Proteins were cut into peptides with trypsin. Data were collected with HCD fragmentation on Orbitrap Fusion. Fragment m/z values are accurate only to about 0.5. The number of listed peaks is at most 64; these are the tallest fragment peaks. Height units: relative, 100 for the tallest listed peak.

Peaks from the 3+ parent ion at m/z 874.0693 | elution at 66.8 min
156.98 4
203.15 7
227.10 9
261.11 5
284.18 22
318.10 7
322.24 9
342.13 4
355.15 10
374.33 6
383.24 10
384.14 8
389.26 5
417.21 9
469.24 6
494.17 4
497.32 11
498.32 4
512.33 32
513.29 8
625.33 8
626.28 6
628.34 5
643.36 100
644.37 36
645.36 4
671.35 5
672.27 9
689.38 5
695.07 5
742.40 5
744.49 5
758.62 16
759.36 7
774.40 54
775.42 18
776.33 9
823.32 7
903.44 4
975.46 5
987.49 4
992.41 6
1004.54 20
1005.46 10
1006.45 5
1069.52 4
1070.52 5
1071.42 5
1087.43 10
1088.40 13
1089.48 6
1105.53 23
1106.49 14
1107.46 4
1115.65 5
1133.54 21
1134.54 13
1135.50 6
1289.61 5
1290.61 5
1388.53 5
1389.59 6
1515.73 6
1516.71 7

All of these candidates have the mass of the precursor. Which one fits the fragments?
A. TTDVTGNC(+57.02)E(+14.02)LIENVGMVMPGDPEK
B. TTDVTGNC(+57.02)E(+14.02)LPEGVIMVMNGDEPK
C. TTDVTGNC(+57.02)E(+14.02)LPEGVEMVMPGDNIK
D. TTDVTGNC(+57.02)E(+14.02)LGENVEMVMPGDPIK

C - TTDVTGNC(+57.02)E(+14.02)LPEGVEMVMPGDNIK. How many b and y ions does each candidate match? 8 for A, 12 for B, 17 for C and 11 for D.

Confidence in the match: 90%
What each peak is: 203.15 is b2, 318.10 is b3, 322.24 is y6++, 374.33 is y3, 389.26 is a4, 417.21 is b4, 625.33 is y6-H2O, 643.36 is y6, 644.37 is y6 isotope, 671.35 is b7-H2O, 672.27 is b7-NH3, 689.38 is b7, 744.49 is b14++, 758.62 is y14++, 774.40 is y7, 775.42 is y7 isotope, 975.46 is b9-NH3, 987.49 is y9-NH3, 992.41 is b9, 1004.54 is y9, 1005.46 is y9 isotope, 1087.43 is b10-H2O, 1088.40 is b10-NH3, 1089.48 is b10-NH3 isotope, 1105.53 is b10, 1106.49 is b10 isotope, 1133.54 is y10, 1134.54 is y10 isotope, 1289.61 is y12, 1290.61 is y12 isotope, 1388.53 is b13, 1515.73 is y14, 1516.71 is y14 isotope